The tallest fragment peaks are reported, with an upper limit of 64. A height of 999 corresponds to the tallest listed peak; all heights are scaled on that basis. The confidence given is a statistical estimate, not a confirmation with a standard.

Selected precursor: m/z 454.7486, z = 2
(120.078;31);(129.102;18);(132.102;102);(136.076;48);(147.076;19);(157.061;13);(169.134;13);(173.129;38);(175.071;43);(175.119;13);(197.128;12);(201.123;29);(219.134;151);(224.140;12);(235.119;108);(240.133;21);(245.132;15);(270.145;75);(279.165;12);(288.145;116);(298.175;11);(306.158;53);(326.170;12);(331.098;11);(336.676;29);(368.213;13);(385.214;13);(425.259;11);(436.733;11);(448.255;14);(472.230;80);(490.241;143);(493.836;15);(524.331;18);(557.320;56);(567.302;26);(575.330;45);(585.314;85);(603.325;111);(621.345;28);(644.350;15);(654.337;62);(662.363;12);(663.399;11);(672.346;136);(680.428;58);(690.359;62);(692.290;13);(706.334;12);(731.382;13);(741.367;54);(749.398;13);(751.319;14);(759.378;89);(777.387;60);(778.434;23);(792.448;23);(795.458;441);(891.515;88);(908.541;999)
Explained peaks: 132.102: y1 +L, 219.134: y2 +S, 235.119: b2 +HP, 306.158: b3 +A, 490.241: b5 +PS, 603.325: b6 +I, 690.359: b7 +S, 777.387: b8 +S, 201.123: y2-H2O, 288.145: b3-H2O, 472.230: b5-H2O, 585.314: b6-H2O, 672.346: b7-H2O, 336.676: b7-H2O²⁺, 759.378: b8-H2O, 575.330: a6, 662.363: a7, 749.398: a8, 298.175: int(PSI)
Interpretation: HPAPSISSL
Confidence in the match: more likely than not
Other possibilities: HPSPALSSL [less likely]
Another sequence also explains some of the peaks.

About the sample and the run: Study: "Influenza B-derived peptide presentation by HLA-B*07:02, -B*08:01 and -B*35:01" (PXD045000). The sample was obtained from Homo sapiens. Experimental condition: strain: C1R.B*35:01; material: B-lymphoblastoid cells; genotype: transfected with HLA-B*35:01; treatment: uninfected; extract: HLA class I peptides immunopurified with W6/32 antibody; fraction: pool 6. No protease step here; the peptides were measured undigested. Instrument of acquisition: Q Exactive.